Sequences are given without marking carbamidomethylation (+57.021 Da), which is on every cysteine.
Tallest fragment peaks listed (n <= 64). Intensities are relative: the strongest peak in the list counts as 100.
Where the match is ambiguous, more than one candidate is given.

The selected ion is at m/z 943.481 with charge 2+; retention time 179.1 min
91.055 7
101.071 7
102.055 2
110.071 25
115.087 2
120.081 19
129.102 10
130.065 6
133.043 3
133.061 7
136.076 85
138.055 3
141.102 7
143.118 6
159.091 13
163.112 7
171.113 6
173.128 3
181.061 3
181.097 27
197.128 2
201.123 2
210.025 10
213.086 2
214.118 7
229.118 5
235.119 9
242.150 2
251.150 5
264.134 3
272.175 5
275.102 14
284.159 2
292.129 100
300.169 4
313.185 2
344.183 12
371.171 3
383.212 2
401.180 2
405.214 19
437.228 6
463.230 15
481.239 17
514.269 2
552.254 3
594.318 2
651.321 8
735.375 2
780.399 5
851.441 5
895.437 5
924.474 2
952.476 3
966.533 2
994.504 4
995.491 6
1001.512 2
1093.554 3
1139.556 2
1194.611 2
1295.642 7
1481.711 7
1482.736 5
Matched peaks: 101.071 Q immonium; 110.071 H immonium; 136.076 Y immonium; 159.091 W immonium; 173.128 int(TV-CO); 201.123 int(TV); 213.086 int(PD); 229.118 y2-H2O; 235.119 int(HP); 242.150 int(QI); 251.150 int(IH); 264.134 a2; 272.175 int(IW-CO); 275.102 b2-NH3; 292.129 b2; 300.169 int(IW); 344.183 y3; 401.180 int(VDW); 405.214 b3; 437.228 int(WIH); 463.230 y4-H2O; 481.239 y4; 552.254 int(DWIH); 594.318 y5; 780.399 y6; 895.437 y7; 994.504 y8; 1093.554 y9; 1194.611 y10; 1295.642 y11
Sequences that fit: {"YQIWTTVVDWIHPDL": 0.99}
Modified residues: none; Molecular formula: C91H128N20O24; Backbone bonds with an ion: 11 of 14; Taxon: Homo sapiens; Measured neutral mass: 1884.947 Da; Order taken from the database: Y1-Q2, P13-L15

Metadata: The specimen is from Homo sapiens. Fragmentation was carried out by HCD.